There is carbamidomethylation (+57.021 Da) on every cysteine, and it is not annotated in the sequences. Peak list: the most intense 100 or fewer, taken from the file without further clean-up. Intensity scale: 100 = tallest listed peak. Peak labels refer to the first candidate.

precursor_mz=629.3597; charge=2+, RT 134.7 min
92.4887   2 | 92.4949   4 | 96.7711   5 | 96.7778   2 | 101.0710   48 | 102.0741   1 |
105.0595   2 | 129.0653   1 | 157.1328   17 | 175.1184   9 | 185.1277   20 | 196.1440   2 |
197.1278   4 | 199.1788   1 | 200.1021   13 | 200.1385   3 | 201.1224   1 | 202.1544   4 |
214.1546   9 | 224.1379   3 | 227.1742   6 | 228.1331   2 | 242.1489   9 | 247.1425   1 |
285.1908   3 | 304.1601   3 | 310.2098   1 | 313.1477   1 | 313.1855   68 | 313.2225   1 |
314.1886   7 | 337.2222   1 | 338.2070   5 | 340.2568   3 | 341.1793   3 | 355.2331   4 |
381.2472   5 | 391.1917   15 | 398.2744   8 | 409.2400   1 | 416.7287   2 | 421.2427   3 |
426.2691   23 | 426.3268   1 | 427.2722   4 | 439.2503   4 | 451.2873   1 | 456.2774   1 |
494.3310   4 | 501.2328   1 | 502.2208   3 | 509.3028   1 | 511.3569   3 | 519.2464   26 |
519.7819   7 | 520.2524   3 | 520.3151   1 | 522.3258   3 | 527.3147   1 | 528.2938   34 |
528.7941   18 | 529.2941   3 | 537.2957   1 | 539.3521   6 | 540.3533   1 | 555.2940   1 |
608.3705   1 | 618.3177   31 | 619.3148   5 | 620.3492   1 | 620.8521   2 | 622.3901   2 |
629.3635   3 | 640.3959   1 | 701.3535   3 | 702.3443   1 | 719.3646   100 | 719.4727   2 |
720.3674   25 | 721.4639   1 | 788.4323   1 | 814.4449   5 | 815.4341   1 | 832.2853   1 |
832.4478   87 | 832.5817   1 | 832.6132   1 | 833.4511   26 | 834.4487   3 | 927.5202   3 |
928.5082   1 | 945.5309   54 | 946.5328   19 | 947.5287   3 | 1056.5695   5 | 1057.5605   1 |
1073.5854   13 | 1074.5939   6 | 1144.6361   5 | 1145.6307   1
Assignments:
ion	m/z
y_1	175.1184
y_2	304.1601
y_3	391.1917
y_4	519.2464
y_5	618.3177
y_6	719.3646
y_7	832.4478
y_7^2+	416.7287
y_8	945.5309
y_9	1073.5854
y_9^2+	537.2957
y_10	1144.6361
b_2	185.1277
b_3	313.1855
b_4	426.2691
b_5	539.3521
b_6	640.3959
y_4-NH3	502.2208
y_6-H2O	701.3535
y_6-NH3	702.3443
y_7-H2O	814.4449
y_8-H2O	927.5202
y_8-NH3	928.5082
y_9-NH3	1056.5695
y_9-H2O^2+	528.2938
b_4-NH3	409.2400
b_5-NH3	522.3258
b_6-H2O	622.3901
b_7-H2O	721.4639
a_2	157.1328
a_3	285.1908
a_4	398.2744
a_5	511.3569
p-H2O^2+	620.3492
internal LL-CO	199.1788
internal AQ	200.1021
internal VQ-CO	200.1385
internal TV	201.1224
internal QL-CO	214.1546
internal LL	227.1742
internal VQ	228.1331
internal QL	242.1489
internal QLL	355.2331
internal QLLT	456.2774
imm(Q)	101.0710
imm(Q) 13C	102.0741
b_3 13C	314.1886
b_4 13C	427.2722
y_4 13C	520.2524
y_9-H2O^2+ 13C	528.7941
y_9-H2O^2+ 13C2	529.2941
b_5 13C	540.3533
y_6 13C	720.3674
y_7 13C	833.4511
y_7 13C2	834.4487
y_8 13C	946.5328
y_8 13C2	947.5287
y_9 13C	1074.5939
y_10 13C	1145.6307
Call: LAQLLTVQSER
Confidence: 0.99
Formula: C54H96N16O18
Theoretical neutral mass: 1256.7089 Da
Share of listed intensity explained: 89%
Residues whose order the peaks leave open: none

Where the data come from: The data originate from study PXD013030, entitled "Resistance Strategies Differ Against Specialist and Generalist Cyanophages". Experimental condition: organism: Synechococcus; treatment: cyanophage infection. The digestion used trypsin. Instrument: Q Exactive (fragmentation by HCD).